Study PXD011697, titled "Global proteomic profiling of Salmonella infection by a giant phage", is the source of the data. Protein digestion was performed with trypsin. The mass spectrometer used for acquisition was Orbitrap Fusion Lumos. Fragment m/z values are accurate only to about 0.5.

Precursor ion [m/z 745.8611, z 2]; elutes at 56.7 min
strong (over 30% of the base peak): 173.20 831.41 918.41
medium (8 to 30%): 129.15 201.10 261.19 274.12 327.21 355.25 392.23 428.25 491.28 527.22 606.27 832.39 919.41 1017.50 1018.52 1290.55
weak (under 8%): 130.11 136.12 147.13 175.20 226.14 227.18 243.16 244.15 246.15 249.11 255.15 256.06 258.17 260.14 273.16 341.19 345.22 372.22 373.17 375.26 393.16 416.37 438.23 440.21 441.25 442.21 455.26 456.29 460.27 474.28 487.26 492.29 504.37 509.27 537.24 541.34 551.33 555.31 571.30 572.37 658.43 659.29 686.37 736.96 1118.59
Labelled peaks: {"y_1 +K": 147.13, "y_2 +N": 261.19, "y_3 +M": 392.23, "y_4 +V": 491.28, "y_5 +D": 606.27, "y_7 +PQ": 831.41, "y_7++": 416.37, "y_8 +S": 918.41, "y_9 +V": 1017.50, "y_9++": 509.27, "y_10 +T": 1118.59, "y_12 +GN(+0.98)": 1290.55, "b_2 +SI": 201.10, "b_3 +G": 258.17, "b_4 +N(+0.98)": 373.17, "y_1-H2O": 129.15, "y_2-H2O": 243.16, "y_2-NH3": 244.15, "y_3-NH3": 375.26, "b_4-H2O": 355.25, "b_5-H2O": 456.29, "b_6-H2O": 555.31, "a_2": 173.20, "a_4": 345.22, "precursor-H2O++": 736.96, "y_3 isotope": 393.16, "y_7 isotope": 832.39, "y_8 isotope": 919.41, "y_9 isotope": 1018.52}
Proposed peptide: SIGN(+0.98)TVSPQDVMNK 95%
Mods: deamidation on N4 | Chemical formula: C61H103N17O24S | Monoisotopic mass: 1489.7083 Da | Mass error: -0.4 ppm | Intensity explained: 71% | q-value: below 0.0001 | Measured neutral mass: 1489.708 Da | Order not shown by the fragments: S1-I2, P8-Q9